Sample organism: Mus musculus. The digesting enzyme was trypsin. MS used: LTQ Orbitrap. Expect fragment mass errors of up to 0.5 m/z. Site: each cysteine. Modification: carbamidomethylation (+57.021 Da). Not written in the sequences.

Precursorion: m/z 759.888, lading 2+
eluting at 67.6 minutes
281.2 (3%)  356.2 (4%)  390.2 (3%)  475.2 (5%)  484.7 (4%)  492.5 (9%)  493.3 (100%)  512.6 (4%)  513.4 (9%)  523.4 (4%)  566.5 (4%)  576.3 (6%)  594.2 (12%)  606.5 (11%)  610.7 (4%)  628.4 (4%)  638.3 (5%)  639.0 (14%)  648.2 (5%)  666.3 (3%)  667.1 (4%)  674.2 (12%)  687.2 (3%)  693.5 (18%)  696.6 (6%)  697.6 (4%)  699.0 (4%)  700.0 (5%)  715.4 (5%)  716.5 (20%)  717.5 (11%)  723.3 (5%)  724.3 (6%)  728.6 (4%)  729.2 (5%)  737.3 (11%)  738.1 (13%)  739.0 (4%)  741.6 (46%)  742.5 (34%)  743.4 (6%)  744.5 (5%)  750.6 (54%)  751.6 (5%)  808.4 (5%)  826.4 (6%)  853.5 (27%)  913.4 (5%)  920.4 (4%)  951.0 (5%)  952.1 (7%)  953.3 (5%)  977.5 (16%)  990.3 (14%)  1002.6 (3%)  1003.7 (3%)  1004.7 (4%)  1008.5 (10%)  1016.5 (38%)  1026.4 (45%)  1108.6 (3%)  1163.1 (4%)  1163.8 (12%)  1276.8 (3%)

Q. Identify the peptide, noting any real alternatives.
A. ELLFYCSLPQSR(+6)
Match confidence: 0.99

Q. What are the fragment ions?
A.
493.3 y4
606.5 y5
693.5 y6
853.5 y7
1016.5 y8
1163.8 y9
1276.8 y10
639.0 y10²⁺
356.2 b3
666.3 b5
826.4 b6
913.4 b7
1026.4 b8
808.4 b6-H2O
1008.5 b8-H2O
638.3 a5
750.6 prec-H2O²⁺

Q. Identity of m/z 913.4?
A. Assignment for m/z 913.4: b7, i.e. the first 7 residues (ELLFYCS), charge 1+.